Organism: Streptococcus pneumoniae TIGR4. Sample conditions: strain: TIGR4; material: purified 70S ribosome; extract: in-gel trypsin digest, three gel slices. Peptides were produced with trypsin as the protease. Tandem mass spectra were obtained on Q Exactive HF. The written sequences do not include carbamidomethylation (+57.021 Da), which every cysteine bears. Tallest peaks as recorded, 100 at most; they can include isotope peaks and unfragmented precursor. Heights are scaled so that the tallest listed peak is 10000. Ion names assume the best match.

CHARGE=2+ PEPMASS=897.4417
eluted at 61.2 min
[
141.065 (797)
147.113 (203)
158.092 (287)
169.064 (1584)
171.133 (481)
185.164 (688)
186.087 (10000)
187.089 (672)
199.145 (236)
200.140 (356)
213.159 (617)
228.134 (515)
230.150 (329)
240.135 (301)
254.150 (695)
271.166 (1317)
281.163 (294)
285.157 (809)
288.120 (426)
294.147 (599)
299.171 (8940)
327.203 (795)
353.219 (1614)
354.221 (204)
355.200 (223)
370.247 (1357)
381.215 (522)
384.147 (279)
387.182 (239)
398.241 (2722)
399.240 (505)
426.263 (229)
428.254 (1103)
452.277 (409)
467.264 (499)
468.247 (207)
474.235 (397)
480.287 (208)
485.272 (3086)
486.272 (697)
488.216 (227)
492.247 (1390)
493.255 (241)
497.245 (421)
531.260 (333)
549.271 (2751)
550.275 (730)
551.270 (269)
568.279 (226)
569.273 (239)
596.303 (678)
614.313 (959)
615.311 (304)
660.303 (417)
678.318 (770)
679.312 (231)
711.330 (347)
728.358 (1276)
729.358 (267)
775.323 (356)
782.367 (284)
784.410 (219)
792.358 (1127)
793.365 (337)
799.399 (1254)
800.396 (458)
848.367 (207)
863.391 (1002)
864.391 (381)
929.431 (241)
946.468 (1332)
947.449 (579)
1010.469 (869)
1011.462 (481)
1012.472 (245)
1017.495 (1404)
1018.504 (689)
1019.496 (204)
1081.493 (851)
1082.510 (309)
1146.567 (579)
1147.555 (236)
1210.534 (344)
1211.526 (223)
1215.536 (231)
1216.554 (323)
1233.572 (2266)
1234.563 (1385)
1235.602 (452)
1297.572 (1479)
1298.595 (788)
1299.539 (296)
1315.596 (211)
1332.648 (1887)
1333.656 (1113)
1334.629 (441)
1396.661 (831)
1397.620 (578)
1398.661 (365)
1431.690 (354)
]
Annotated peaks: 186.087 (b2) | 299.171 (b3) | 485.272 (y5-CH4SO) | 549.271 (y5) | 398.241 (b4) | 1233.572 (y12-CH4SO) | 1332.648 (y13-CH4SO) | 169.064 (b2-NH3) | 1297.572 (y12) | 1017.495 (y10-CH4SO) | 492.247 (y4) | 370.247 (a4) | 946.468 (y9-CH4SO) | 728.358 (y7-CH4SO) | 799.399 (y8-CH4SO) | 792.358 (y7) | 1333.656 (y13-CH4SO M+1) | 863.391 (y8) | 614.313 (y6-CH4SO) | 1010.469 (y9) | 1081.493 (y10) | 1396.661 (y13) | 327.203 (internal NLV) | 678.318 (y6) | 550.275 (y5 M+1) | 486.272 (y5-CH4SO M+1) | 1018.504 (y10-CH4SO M+1) | 185.164 (internal LV-CO) | 187.089 (b2 M+1) | 213.159 (internal LV) | 294.147 (y2) | 381.215 (b4-NH3) | 228.134 (internal NL) | 399.240 (b4 M+1) | 800.396 (y8-CH4SO M+1) | 288.120 (internal SEA) | 660.303 (y6-H2O) | 474.235 (y4-H2O) | 864.391 (y8 M+1) | 200.140 (internal NL-CO) | 775.323 (y7-NH3) | 1210.534 (y11) | 793.365 (y7 M+1) | 531.260 (y5-H2O) | 230.150 (y2-CH4SO) | 615.311 (y6-CH4SO M+1) | 281.163 (b3-H2O) | 158.092 (a2) | 729.358 (y7-CH4SO M+1) | 493.255 (y4 M+1) | 199.145 (internal VV) | 784.410 (b8) | 480.287 (b5-NH3) | 147.113 (y1)
Top candidate: ANLVVSEAFANEGPTM(ox)K
Confidence: confident, 99%
Modifications: oxidation on M16; Monoisotopic mass: 1792.8666 Da; Matched intensity: 75%; Backbone bonds with an ion: 14 of 16; Source protein: Large ribosomal subunit protein uL22 (rplV, P61182); Location: 71-87; Order not shown by the fragments: A1-N2, P14-T15